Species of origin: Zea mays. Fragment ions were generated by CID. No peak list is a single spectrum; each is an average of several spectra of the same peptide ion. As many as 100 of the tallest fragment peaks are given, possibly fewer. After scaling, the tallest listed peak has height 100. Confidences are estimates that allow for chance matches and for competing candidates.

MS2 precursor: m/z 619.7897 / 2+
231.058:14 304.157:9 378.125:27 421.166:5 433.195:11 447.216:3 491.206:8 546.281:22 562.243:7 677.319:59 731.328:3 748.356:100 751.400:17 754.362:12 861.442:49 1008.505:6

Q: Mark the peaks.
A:
304.157 y2
433.195 y3
546.281 y4
677.319 y5
748.356 y6
861.442 y7
1008.505 y8
231.058 b2
378.125 b3
491.206 b4
562.243 b5
731.328 y6-NH3
447.216 int. DFLA

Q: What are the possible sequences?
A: DDFLAMLEER [0.99]